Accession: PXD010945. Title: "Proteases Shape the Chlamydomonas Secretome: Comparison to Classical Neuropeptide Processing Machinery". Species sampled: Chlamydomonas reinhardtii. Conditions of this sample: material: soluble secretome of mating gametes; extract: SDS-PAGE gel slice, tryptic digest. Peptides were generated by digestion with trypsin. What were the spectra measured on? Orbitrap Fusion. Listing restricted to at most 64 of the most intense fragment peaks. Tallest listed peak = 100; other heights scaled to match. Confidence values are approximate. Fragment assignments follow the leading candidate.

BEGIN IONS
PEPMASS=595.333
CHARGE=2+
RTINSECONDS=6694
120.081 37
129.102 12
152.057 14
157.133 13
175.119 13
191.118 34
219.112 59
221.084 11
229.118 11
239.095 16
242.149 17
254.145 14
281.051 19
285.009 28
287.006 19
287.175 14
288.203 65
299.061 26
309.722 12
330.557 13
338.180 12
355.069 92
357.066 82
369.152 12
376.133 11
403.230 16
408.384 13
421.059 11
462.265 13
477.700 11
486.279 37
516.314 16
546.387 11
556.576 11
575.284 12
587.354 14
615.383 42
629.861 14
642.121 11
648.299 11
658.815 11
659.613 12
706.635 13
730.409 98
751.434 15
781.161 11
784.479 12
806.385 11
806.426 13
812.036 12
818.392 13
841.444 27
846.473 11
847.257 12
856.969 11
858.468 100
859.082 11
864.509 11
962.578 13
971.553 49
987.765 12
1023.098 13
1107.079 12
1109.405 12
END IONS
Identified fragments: 120.081 is F immonium; 175.119 is y1; 191.118 is a2; 219.112 is b2; 229.118 is LD internal; 242.149 is IQ internal; 288.203 is y2; 403.230 is y3; 486.279 is y8++; 516.314 is y4; 575.284 is b5; 615.383 is y5; 730.409 is y6; 841.444 is y7-NH3; 858.468 is y7; 971.553 is y8
Match: FAIQDVLDLR
Match probability: 0.99
Competing matches: n/a
Chemical formula: C54H88N14O16; Backbone bonds with an ion: 8 of 9; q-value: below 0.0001; Species: Chlamydomonas reinhardtii; Measured neutral mass: 1188.651 Da; Residues the ladder does not order: F1-A2